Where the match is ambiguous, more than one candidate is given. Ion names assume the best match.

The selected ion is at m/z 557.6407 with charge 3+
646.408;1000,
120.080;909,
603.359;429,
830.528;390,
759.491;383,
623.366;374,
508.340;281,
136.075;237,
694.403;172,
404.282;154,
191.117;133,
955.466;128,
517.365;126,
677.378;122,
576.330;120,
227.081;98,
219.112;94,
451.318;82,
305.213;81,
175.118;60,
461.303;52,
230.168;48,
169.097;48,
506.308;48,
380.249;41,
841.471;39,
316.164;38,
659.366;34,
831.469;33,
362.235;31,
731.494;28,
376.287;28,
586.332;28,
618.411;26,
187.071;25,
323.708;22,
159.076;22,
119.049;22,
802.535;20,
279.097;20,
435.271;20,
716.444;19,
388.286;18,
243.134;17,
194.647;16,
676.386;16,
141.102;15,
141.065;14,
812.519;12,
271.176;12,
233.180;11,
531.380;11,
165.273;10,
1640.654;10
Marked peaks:
y1: 175.12
y3: 435.27
y4: 506.31
y5: 603.36
y6: 716.44
y7: 831.47
b1: 362.24
b2: 461.30
b3: 576.33
b4: 677.38
b6: 955.47
y2-17: 271.18
y5-17: 586.33
b4-18: 659.37
int(PAF): 316.16
immonium F: 120.08
immonium Y: 136.08
whole tag: 305.21
Suggested sequence: [TMTpro]-GVDTYDIPAFLR
Confidence: 99%
Could also be: none found
Elemental formula: C71[13C]7H120N16[15N]2O22; Mass error: +0.2 ppm; Explained intensity: 39%; Bonds covered: 10 of 11; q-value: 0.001; Stretches of unproven order: F10-L11

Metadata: The peptides result from digestion with trypsin. The instrument used was Orbitrap Exploris 480. Fragments with a clear isotope pattern were recalculated as singly charged ions.